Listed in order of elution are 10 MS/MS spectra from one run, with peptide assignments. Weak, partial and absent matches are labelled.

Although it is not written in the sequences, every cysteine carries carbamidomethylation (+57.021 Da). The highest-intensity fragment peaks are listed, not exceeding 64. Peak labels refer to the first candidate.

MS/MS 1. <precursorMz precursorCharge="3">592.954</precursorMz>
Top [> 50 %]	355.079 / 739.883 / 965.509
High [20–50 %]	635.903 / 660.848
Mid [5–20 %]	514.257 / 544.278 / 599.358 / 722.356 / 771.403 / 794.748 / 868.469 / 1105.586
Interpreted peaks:
y5: 599.358
y7 +GD: 771.403
y8 +P: 868.469
y9 +P: 965.509
y11-H3PO4: 1105.586
y13-H3PO4++: 660.848
y15-H3PO4++: 739.883
Shortlist: {"SISASKAS(ph)PPGDLQNPK": "80%", "SISAS(ph)KASPPGDLQNPK": "5%"}
These differ only in where the modification sits.

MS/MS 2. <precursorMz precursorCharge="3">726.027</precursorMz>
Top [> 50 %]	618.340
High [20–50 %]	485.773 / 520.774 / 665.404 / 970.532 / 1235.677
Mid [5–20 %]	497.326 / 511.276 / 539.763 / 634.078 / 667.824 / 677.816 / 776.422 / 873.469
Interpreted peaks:
y7: 776.422
y8 +P: 873.469
y9 +P: 970.532
y9++: 485.773
y12-H3PO4: 1235.677
y12-H3PO4++: 618.340
Shortlist: {"DGLNQTTIPVS(ph)PPSTTKPSR": "60%", "other": "40%"}

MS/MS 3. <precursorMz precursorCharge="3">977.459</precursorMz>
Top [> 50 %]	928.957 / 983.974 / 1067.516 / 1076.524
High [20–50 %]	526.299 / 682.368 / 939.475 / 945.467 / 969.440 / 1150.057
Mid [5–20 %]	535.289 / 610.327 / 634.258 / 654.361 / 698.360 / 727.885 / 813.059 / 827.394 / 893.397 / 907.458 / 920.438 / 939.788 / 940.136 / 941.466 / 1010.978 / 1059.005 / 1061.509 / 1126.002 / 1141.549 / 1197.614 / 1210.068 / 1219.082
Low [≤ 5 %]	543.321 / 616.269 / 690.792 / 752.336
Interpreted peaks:
y4: 526.299
y6 +GD: 698.360
y7 +E: 827.394
y10 +EKL: 1197.614
y12++ +EK: 727.885
y23+++: 920.438
b5: 535.289
b6 +F: 682.368
y11-H2O++: 654.361
y17-H3PO4++: 983.974
Shortlist: {"GNLLHFPSS(ph)QGEEEKEKLEGDHTIR": "55%", "GNLLHFPS(ph)SQGEEEKEKLEGDHTIR": "30%"}
These differ only in where the modification sits.

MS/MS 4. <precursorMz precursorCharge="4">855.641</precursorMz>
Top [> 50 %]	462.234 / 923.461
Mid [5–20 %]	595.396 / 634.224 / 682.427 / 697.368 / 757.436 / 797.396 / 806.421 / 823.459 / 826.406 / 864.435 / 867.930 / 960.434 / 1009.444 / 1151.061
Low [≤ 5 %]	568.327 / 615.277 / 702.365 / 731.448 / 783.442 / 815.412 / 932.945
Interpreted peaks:
y5: 568.327
y6 +E: 697.368
y7 +E: 826.406
y8 +P: 923.461
y8++: 462.234
b20++: 1009.444
b20-H3PO4++: 960.434
Shortlist: {"GTEPS(ph)PGGTPQPSRPVS(ph)PAGPPEGVPEEAQPPR": "20%", "GTEPSPGGT(ph)PQPSRPVS(ph)PAGPPEGVPEEAQPPR": "10%", "GTEPS(ph)PGGT(ph)PQPSRPVSPAGPPEGVPEEAQPPR": "10%", "GTEPSPGGTPQPS(ph)RPVS(ph)PAGPPEGVPEEAQPPR": "5%", "other": "55%"}
These differ only in where the modification sits.

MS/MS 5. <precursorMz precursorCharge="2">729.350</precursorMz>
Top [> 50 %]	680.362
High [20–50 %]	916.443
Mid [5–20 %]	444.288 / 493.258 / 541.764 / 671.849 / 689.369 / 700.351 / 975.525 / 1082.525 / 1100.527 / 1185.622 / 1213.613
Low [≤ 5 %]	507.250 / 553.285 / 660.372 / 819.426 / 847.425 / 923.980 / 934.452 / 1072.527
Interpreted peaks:
y4: 444.288
b5: 553.285
b6 +F: 700.351
b7 +F: 847.425
y6-H3PO4: 660.372
y9-H3PO4: 975.525
b8-H3PO4: 916.443
b9-H3PO4++: 507.250
b10-H3PO4: 1100.527
b11-H3PO4: 1213.613
a7: 819.426
parent-H3PO4++: 680.362
Shortlist: {"NNRPAFFS(ph)PSLK": "80%", "NNRPAFFSPS(ph)LK": "20%"}
These differ only in where the modification sits.

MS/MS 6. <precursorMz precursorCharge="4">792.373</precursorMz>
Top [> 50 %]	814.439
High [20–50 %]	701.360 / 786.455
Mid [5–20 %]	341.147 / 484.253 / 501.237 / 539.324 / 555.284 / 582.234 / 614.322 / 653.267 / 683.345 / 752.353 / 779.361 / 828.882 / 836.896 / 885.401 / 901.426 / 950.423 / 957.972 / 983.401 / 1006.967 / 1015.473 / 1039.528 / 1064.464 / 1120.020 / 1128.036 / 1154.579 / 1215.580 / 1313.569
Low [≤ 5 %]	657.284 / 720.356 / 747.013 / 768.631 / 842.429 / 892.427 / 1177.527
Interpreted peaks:
y6: 582.234
y7 +A: 653.267
y10 +GCL: 983.401
y13 +SDK: 1313.569
y13++: 657.284
y18++: 950.423
y19++ +L: 1006.967
y20++ +D: 1064.464
b4: 501.237
b5 +L: 614.322
b6 +S: 701.360
b7 +L: 814.439
b10 +PQD: 1154.579
y6-H3PO4: 484.253
y7-H3PO4: 555.284
y13-H3PO4: 1215.580
y17-H3PO4++: 836.896
y18-H3PO4++: 901.426
y19-H3PO4++: 957.972
y20-H3PO4++: 1015.473
y22-H3PO4++: 1128.036
b6-H2O: 683.345
int(PQD): 341.147
Shortlist: {"RSQELSLPQDLEDTQLSDKGCLAGGGS(ph)PK": "90%"}

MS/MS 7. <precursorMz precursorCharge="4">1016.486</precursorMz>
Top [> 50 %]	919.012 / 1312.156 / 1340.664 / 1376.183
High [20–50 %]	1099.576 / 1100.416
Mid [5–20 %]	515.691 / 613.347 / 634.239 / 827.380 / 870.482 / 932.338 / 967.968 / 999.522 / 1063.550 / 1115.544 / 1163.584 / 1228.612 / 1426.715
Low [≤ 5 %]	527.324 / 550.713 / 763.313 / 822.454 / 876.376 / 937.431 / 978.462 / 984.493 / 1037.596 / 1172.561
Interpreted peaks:
y5: 527.324
y16++: 870.482
y17++ +P: 919.012
y19++ +EC: 1063.550
y21++ +EA: 1163.584
y24++ +PAE: 1312.156
y25++ +G: 1340.664
y26++ +A: 1376.183
b9: 932.338
b11 +PA: 1100.416
b12-H3PO4: 1115.544
Shortlist: {"APES(ph)PPSADPALVAGPAEEAECPPPRQPQPAQNVLAAPR": "70%", "APESPPS(ph)ADPALVAGPAEEAECPPPRQPQPAQNVLAAPR": "15%"}
These differ only in where the modification sits.

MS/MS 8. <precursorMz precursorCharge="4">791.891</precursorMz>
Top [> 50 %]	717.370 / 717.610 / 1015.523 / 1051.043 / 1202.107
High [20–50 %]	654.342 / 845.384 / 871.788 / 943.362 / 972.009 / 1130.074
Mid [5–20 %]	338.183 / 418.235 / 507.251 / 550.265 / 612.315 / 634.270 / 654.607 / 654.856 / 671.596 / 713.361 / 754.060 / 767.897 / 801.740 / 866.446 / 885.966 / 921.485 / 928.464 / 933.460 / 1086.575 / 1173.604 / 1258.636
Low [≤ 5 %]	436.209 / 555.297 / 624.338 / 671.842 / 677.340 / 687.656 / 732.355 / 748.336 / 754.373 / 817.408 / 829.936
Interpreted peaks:
y4: 418.235
y5 +H: 555.297
y6 +G: 612.315
y7 +T: 713.361
y9 +SQ: 928.464
y16++: 885.966
y17++ +A: 921.485
y18++ +T: 972.009
y19++ +S: 1015.523
y19+++: 677.340
y20++ +A: 1051.043
y21++ +A: 1086.575
y22++ +S: 1130.074
y23++ +S: 1173.604
y24++ +G: 1202.107
y24+++: 801.740
y25++ +L: 1258.636
y26+++ +P: 871.788
Shortlist: {"SLS(ph)PSPLGSSAASTALERPSFLSQTGHGVSR": "45%", "SLSPS(ph)PLGSSAASTALERPSFLSQTGHGVSR": "45%", "S(ph)LSPSPLGSSAASTALERPSFLSQTGHGVSR": "5%"}
These differ only in where the modification sits.

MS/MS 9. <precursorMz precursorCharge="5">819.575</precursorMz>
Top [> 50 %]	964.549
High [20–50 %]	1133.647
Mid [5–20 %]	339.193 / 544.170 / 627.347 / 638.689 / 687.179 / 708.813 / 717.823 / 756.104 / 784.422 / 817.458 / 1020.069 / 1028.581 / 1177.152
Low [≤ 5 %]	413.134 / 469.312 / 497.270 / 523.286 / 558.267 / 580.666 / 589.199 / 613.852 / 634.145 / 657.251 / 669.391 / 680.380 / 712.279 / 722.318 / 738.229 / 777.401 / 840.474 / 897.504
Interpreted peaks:
b6: 669.391
b7 +D: 784.422
b8 +L: 897.504
b5-H2O: 523.286
Shortlist: {"QADIIKDLAKTNELDFWY(ph)PGAT(ph)HHVAANM(ox)MVDFR": "20%", "QADIIKDLAKT(ph)NELDFWYPGAT(ph)HHVAANM(ox)MVDFR": "15%", "QADIIKDLAKT(ph)NELDFWY(ph)PGATHHVAANM(ox)MVDFR": "10%", "QADIIKDLAKT(ph)NELDFWY(ph)PGATHHVAANMM(ox)VDFR": "10%", "other": "45%"}
These differ only in where the modification sits.

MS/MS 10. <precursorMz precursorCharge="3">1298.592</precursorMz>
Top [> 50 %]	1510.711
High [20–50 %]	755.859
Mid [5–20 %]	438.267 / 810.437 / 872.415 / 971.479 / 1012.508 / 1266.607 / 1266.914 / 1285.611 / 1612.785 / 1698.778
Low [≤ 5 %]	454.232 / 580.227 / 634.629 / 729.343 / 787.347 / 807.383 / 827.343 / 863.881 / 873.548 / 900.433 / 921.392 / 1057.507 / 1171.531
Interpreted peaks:
y4: 454.232
y7 +KDL: 810.437
y10 +DMD: 1171.531
y13 +PEL: 1510.711
y13++: 755.859
y15 +ST: 1698.778
y11-H2O: 1266.607
Shortlist: {"NVS(ph)TGSAENEEKSEVQAIIESTPELDMDKDLSGYK": "15%", "NVSTGS(ph)AENEEKSEVQAIIESTPELDMDKDLSGYK": "10%", "NVSTGSAENEEKSEVQAIIEST(ph)PELDMDKDLSGYK": "10%", "NVSTGSAENEEKS(ph)EVQAIIESTPELDMDKDLSGYK": "10%", "other": "55%"}
These differ only in where the modification sits.

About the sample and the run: The specimen is from Homo sapiens. This study builds and validates an enrichment method, Response Marker Enrichment Analysis, for inferring the effects of drugs on cancer cells from proteomics data. In this phosphoproteomics set, three acute myeloid leukaemia cell lines (P31/FUJ, MV4-11, HL-60) were treated with cytarabine for 2, 6 or 24 hours or left as controls, in triplicate, to build compound activity marker signatures. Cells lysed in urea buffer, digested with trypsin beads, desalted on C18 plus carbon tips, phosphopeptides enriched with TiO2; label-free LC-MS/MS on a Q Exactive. Sample conditions: strain: HL-60; material: acute myeloid leukaemia cell line cells; health: acute myeloid leukaemia; treatment: cytarabine; dose: 2 µM; time: 2 h; extract: phosphopeptide enrichment (TiO2). Digestion of the proteins employed trypsin. The measurements were made on Q Exactive.